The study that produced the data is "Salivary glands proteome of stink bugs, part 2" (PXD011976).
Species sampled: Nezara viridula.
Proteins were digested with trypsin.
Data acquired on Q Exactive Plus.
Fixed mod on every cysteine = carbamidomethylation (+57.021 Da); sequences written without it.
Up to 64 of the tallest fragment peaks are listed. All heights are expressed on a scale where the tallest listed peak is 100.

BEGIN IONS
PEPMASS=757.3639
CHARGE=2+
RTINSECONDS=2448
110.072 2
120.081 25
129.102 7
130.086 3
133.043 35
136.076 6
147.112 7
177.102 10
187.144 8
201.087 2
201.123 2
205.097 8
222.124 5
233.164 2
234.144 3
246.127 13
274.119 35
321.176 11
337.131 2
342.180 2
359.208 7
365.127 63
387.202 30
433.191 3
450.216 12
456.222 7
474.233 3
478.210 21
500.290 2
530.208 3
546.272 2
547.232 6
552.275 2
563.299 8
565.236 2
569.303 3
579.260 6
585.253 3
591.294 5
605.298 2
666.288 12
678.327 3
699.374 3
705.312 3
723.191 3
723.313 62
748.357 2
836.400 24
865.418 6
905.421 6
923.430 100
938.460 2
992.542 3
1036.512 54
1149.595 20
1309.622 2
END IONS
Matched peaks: 147.11 [y1], 234.14 [y2], 321.18 [y3], 450.22 [y4], 579.26 [y5], 666.29 [y6], 723.31 [y7], 836.40 [y8], 923.43 [y9], 1036.51 [y10], 1149.60 [y11], 1309.62 [y12], 205.10 [b2], 365.13 [b3], 478.21 [b4], 591.29 [b5], 678.33 [b6], 129.10 [y1-H2O], 130.09 [y1-NH3], 433.19 [y4-NH3], 905.42 [y9-H2O], 177.10 [a2], 337.13 [a3], 563.30 [a5], 748.36 [precursor-H2O^2], 201.12 [internal IS], 246.13 [internal CL-CO], 274.12 [internal CL], 387.20 [internal CLI], 474.23 [internal CLIS], 120.08 [imm F], 133.04 [imm C(cam)]
Suggested sequence: GFCLISLGSEESSK (almost certain, 99%)
Error: +0.2 ppm | Share of listed intensity explained: 87% | Bond coverage: 12 of 13 | Order not shown by the fragments: G1-F2